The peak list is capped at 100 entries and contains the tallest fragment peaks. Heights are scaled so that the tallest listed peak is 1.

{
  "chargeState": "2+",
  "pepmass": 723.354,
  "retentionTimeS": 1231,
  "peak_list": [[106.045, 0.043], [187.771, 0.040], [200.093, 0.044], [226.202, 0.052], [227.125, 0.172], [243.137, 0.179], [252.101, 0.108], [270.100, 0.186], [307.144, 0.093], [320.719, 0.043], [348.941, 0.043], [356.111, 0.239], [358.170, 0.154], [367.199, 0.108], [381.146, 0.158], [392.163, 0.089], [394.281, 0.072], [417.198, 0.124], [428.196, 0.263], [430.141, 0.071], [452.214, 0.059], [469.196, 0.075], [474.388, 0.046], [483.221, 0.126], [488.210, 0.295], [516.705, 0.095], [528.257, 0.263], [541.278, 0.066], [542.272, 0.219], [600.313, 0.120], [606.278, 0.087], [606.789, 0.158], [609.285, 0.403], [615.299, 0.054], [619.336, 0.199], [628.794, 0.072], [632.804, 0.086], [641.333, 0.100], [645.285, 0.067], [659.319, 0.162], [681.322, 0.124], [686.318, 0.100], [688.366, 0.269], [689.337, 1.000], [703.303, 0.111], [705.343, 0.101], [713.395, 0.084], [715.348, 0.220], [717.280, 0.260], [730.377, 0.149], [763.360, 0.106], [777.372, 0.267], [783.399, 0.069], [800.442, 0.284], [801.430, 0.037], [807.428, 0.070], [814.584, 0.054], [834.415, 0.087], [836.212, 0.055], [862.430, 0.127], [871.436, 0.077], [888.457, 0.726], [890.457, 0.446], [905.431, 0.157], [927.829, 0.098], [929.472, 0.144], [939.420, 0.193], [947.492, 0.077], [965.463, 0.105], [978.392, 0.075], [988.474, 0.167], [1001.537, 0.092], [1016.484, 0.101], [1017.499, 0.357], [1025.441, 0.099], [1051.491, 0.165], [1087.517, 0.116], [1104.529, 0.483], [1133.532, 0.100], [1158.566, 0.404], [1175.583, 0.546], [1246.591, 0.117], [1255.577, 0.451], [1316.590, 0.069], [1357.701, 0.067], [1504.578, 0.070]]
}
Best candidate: AGAAASESLFISNHA [confident, 99%]
Modifications: none | Calculated mass: 1444.6947 Da | Share of listed intensity explained: 24% | Bonds covered: 9 of 14 | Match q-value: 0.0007 | Protein match: Fructose-bisphosphate aldolase (ALDOA, A0A8D1HN75) | Residues: 521-535 | Taxon: Sus scrofa | Measured neutral mass: 1444.693 Da | Peptide ends: one end was not made by the enzyme | Order not fixed by the main ion series: A1-G2, L9-F10, S12-A15
Fragment annotation: 888.457 = y_8; 1175.583 = y_11; 1104.529 = y_10; 1017.499 = y_9; 428.196 = y_4; 659.319 = y_13^2+; 905.431 = b_10; 417.198 = SESL internal; 1246.591 = y_12; 1087.517 = y_10-NH3; 871.436 = y_8-NH3; 645.285 = b_8; 541.278 = y_5; 615.299 = y_12-NH3^2+; 801.430 = y_7

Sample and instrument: The sample material stems from Sus scrofa domesticus. Recorded for this sample: material: wound fluid from dressing; time: 24 hours post infection (day 1); extract: endogenous peptides (30 kDa filtrate). Enzyme: trypsin. The mass spectrometer was timsTOF HT.